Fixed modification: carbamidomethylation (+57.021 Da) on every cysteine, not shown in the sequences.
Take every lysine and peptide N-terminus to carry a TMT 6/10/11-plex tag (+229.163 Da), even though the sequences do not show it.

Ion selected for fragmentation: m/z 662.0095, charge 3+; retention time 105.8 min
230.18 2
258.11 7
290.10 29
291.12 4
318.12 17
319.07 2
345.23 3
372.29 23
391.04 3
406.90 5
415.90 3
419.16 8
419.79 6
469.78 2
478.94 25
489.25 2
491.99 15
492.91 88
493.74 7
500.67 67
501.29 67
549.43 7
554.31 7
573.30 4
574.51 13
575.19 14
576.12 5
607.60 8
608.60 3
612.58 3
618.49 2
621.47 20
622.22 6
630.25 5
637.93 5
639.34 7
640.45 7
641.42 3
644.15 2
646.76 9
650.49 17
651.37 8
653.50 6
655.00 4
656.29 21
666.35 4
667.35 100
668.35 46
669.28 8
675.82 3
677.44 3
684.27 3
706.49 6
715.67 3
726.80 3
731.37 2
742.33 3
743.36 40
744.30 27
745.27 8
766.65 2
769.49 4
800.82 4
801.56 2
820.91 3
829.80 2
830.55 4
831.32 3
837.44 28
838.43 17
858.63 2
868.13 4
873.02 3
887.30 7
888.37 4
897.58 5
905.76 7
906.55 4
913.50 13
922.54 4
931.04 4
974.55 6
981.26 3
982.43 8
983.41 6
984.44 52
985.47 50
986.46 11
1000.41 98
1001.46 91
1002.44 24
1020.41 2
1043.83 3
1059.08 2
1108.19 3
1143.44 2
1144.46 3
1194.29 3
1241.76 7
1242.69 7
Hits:
  GPP[Oxidation]GLP[Oxidation]GFP[Oxidation]GSP[Oxidation]GPMGIR (prob. 0.70)
Observed mass: 1983.007 Da
Fragment ions:
667.35,b5
1000.41,y10
492.91,b8++
500.67,y10++
984.44,b8
668.35,b5 isotope
743.36,y7
837.44,b7
372.29,y7++
656.29,parent-H2O+++
621.47,b11++
838.43,b7 isotope
650.49,y13-H2O++
574.51,y11++
419.16,b7++
982.43,y10-H2O
554.31,b4
630.25,y6
573.30,y5
800.82,y16++
345.23,y3

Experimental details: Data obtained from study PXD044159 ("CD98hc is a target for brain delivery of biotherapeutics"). In terms of species, the sample is from Homo sapiens. The proteins underwent trypsin digestion. Instrument: Orbitrap Fusion, CID. MS2 resolution: low (0.5 m/z tolerance).